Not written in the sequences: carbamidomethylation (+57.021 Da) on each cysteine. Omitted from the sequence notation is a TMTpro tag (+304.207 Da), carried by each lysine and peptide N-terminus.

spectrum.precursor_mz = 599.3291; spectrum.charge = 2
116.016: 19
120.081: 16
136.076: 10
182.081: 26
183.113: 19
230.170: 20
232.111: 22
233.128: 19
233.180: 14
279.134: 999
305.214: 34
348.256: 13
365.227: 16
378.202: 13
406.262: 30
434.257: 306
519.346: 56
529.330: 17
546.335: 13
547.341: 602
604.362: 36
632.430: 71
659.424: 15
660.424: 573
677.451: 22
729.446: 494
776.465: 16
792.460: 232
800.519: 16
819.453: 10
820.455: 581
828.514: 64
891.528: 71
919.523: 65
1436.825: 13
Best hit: ELICVPY
ID confidence: weak, 50%
Next best: EIICVPY - weak, 50%
I/L variants: identical fragment masses.
Peak identities, assuming the first:
116.016: 19 (?)
120.081: 16 (?)
136.076: 10 (immonium Y)
182.081: 26 (y1)
183.113: 19 (?)
230.170: 20 (?)
232.111: 22 (?)
233.128: 19 (?)
233.180: 14 (?)
279.134: 999 (y2)
305.214: 34 (tag ion)
348.256: 13 (?)
365.227: 16 (?)
378.202: 13 (y3)
406.262: 30 (a1)
434.257: 306 (b1)
519.346: 56 (a2)
529.330: 17 (b2-H2O)
546.335: 13 (?)
547.341: 602 (b2)
604.362: 36 (?)
632.430: 71 (a3)
659.424: 15 (?)
660.424: 573 (b3)
677.451: 22 (?)
729.446: 494 (?)
776.465: 16 (?)
792.460: 232 (a4)
800.519: 16 (?)
819.453: 10 (?)
820.455: 581 (b4)
828.514: 64 (?)
891.528: 71 (a5)
919.523: 65 (b5)
1436.825: 13 (?)

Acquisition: The biological material was derived from Rattus norvegicus. Sample details: material: hippocampus; time: aged (70 weeks old at start); tmt mix: ethanol gavage and water gavage rats; fraction: 24. Proteolytic enzyme: trypsin. Analysis was carried out on Q Exactive HF.